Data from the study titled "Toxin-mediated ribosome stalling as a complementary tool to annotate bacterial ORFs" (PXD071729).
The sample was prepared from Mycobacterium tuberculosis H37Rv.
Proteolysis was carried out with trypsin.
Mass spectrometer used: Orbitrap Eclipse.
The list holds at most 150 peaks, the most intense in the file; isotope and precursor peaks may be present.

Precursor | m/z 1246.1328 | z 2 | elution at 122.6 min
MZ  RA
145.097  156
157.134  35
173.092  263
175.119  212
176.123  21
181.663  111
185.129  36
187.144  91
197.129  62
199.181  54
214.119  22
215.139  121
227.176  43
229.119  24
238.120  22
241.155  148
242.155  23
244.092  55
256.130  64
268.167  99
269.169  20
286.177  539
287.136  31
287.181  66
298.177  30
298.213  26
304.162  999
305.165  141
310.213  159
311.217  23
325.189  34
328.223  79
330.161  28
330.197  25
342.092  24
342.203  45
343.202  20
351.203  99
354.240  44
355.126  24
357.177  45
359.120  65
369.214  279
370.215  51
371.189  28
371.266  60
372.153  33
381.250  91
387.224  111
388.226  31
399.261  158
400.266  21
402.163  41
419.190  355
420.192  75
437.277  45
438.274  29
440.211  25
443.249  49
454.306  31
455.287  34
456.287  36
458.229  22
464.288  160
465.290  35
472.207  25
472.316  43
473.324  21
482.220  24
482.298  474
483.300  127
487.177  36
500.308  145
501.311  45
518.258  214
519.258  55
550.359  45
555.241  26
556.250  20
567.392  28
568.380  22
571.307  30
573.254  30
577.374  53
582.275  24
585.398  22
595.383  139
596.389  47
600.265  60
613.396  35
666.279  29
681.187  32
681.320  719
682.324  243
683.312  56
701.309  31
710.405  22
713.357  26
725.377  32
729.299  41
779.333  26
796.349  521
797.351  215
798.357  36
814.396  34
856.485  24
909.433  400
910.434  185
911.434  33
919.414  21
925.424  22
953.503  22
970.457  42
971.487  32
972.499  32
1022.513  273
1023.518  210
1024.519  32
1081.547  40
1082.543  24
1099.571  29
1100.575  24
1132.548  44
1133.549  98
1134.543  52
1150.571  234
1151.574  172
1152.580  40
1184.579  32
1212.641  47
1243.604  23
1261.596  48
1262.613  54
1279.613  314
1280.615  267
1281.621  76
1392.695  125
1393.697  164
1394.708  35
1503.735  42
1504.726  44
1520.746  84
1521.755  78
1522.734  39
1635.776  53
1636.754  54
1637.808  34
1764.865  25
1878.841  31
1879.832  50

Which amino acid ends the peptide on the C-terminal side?
Arginine, written R.

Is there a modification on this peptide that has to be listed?
No modification to report.

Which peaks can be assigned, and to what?
175.119 y1 +R
304.162 y2 +E
419.190 y3 +D
518.258 y4 +V
681.320 y5 +Y
796.349 y6 +D
909.433 y7 +L
1022.513 y8 +L
1150.571 y9 +Q
1279.613 y10 +E
1392.695 y11 +L
1520.746 y12 +Q
1635.776 y13 +D
173.092 b2 +TA
286.177 b3 +L
399.261 b4 +L
500.308 b5 +T
613.396 b6 +I
856.485 b8 +DQ
1099.571 b10 +DQ
1212.641 b11 +L
287.136 y2-NH3
402.163 y3-NH3
779.333 y6-NH3
1132.548 y9-H2O
1133.549 y9-NH3
1261.596 y10-H2O
1503.735 y12-NH3
268.167 b3-H2O
381.250 b4-H2O
482.298 b5-H2O
595.383 b6-H2O
710.405 b7-H2O
953.503 b9-H2O
1081.547 b10-H2O
145.097 a2
371.266 a4
472.316 a5
585.398 a6
157.134 int(AL-CO)
185.129 int(AL)
187.144 int(LT-CO)
197.129 int(LT-H2O)
199.181 int(LL-CO)
215.139 int(LT)
227.176 int(LL)
229.119 int(ID)
244.092 int(DQ)
298.213 int(ALL)
310.213 int(LLT-H2O)
328.223 int(LLT)
342.203 int(LLD)
357.177 int(IDQ)
359.120 int(DQD)
372.153 int(QDQ)
443.249 int(LTID)
472.207 int(IDQD)
487.177 int(DQDQ)
176.123 y1 iso1
269.169 b3-H2O iso1
287.181 b3 iso1
305.165 y2 iso1
311.217 int(LLT-H2O) iso1
400.266 b4 iso1
420.192 y3 iso1
483.300 b5-H2O iso1
501.311 b5 iso1
519.258 y4 iso1
596.389 b6-H2O iso1
682.324 y5 iso1
797.351 y6 iso1
798.357 y6 iso2
910.434 y7 iso1
911.434 y7 iso2
1023.518 y8 iso1
1024.519 y8 iso2
1082.543 b10-H2O iso1
1100.575 b10 iso1
1134.543 y9-NH3 iso1
1151.574 y9 iso1
1152.580 y9 iso2
1280.615 y10 iso1
1281.621 y10 iso2
1393.697 y11 iso1
1394.708 y11 iso2
1504.726 y12-NH3 iso1
1521.755 y12 iso1

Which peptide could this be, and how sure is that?
TALLTIDQDQLEQLLDYVDER (prob. 99%)

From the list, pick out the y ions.
y1, y2, y3, y4, y5, y6, y7, y8, y9, y10, y11, y12 and y13.

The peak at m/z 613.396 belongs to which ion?
It is b6 at m/z 613.396: the first 6 residues (TALLTI), charge 1+.